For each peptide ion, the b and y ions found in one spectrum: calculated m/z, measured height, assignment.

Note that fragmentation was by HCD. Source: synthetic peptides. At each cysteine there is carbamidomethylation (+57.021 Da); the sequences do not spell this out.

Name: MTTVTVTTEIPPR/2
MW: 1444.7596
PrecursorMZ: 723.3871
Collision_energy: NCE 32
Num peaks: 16
175.119 12 y1
233.095 14 b2
272.172 5 y2
334.143 10 b3
369.224 73 y3
433.212 3 b4
482.309 25 y4
534.259 3 b5
611.351 14 y5
712.399 25 y6
813.446 78 y7
912.515 40 y8
1013.563 100 y9
1112.631 21 y10
1213.679 22 y11
1314.726 4 y12

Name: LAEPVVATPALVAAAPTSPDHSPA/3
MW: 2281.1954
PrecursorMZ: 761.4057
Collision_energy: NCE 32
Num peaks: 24
185.128 100 b2
187.108 35 y2
274.140 8 y3
314.171 36 b3
411.199 20 y4
454.709 14 y9 2+
510.292 9 b5
526.226 6 y5
609.361 14 b6
623.278 6 y6
680.398 10 b7
710.310 9 y7
751.386 3 y16 2+
781.445 14 b8
811.358 3 y8
878.498 14 b9
908.411 75 y9
949.535 19 b10
979.448 17 y10
1050.485 15 y11
1062.619 27 b11
1121.522 16 y12
1220.591 9 y13
1501.765 11 y16

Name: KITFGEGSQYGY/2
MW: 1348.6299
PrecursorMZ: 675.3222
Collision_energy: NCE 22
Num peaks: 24
182.081 49 y1
239.103 100 y2
242.186 9 b2
343.234 18 b3
402.166 60 y3
410.714 1 b8 2+
474.743 11 b9 2+
490.302 17 b4
530.225 6 y4
547.324 3 b5
556.275 23 b10 2+
584.785 34 b11 2+
617.257 3 y5
674.278 14 y6
676.366 33 b6
733.388 7 b7
803.321 3 y7
820.420 13 b8
860.342 16 y8
948.479 94 b9
1007.411 18 y9
1108.458 13 y10
1111.542 82 b10
1168.563 38 b11

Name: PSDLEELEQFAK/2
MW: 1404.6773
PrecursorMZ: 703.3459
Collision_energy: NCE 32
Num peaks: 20
147.113 25 y1
185.092 40 b2
218.150 23 y2
300.119 100 b3
365.218 27 y3
413.203 27 b4
493.277 25 y4
542.246 26 b5
622.320 34 y5
671.288 20 b6
735.404 33 y6
784.372 12 b7
864.446 44 y7
913.415 7 b8
993.489 66 y8
1041.474 9 b9
1106.573 25 y9
1188.542 3 b10
1221.600 40 y10
1308.632 68 y11

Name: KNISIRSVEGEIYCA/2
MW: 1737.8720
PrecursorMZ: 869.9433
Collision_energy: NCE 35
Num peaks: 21
243.145 8 b2
250.086 100 y2
356.229 8 b3
413.149 16 y3
449.777 2 b8 2+
514.298 5 b9 2+
542.809 5 b10 2+
556.345 3 b5
607.330 59 b11 2+
663.872 15 b12 2+
712.446 5 b6
745.404 8 b13 2+
799.478 8 b7
825.419 3 b14 2+
898.547 5 b8
1027.589 15 b9
1084.611 9 b10
1213.654 75 b11
1326.738 17 b12
1383.657 5 y12
1489.801 5 b13

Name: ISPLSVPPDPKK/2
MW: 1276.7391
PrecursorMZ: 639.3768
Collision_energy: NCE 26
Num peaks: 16
147.113 4 y1
201.123 5 b2
298.176 6 b3
372.261 16 y3
411.260 3 b4
498.292 2 b5
539.319 100 y10 2+
582.835 17 y11 2+
584.340 2 y5
597.361 8 b6
681.393 61 y6
780.461 8 y7
867.493 23 y8
906.493 1 b9
980.578 5 y9
1077.630 12 y10